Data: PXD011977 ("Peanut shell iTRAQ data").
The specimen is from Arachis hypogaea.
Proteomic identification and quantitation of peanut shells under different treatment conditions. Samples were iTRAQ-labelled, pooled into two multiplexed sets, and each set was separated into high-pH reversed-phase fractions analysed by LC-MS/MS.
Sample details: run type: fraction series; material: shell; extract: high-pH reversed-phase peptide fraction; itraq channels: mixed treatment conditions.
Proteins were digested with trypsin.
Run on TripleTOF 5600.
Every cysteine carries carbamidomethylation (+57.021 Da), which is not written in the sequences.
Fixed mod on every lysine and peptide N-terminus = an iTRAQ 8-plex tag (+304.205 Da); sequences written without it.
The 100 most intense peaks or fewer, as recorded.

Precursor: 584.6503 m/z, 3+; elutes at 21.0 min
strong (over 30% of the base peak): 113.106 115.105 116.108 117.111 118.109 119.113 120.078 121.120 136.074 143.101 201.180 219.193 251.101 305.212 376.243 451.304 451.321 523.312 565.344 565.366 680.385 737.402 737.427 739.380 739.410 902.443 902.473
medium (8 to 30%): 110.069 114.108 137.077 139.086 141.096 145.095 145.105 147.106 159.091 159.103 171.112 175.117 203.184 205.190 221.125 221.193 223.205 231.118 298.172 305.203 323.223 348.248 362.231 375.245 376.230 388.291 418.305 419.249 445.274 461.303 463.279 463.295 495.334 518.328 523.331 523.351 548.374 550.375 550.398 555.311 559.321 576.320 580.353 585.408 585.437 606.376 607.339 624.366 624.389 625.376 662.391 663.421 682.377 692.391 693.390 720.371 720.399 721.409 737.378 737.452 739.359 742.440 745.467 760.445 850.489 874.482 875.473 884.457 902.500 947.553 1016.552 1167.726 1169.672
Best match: AFTN[Deamidated]YLGDNK (0.99)
Molecular formula: C65[13C]14H122N18[15N]2O24
Intensity explained: 43%
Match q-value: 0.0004
Residues whose order the peaks leave open: none
What each peak is:
y1: 451.321
y2: 565.366
y3: 680.385
y4: 737.402
y5: 850.489
b1: 376.243
b2: 523.312
b3: 624.366
b4: 739.380
b5: 902.443
y3-H2O: 662.391
y4-NH3: 720.371
b5-H2O: 884.457
a1: 348.248
Y immonium: 136.074
tag ion: 305.212
tag reporter: 113.106
tag reporter: 114.108
tag reporter: 115.105
tag reporter: 116.108
tag reporter: 117.111
tag reporter: 118.109
tag reporter: 119.113
tag reporter: 121.120
Y immonium 13C: 137.077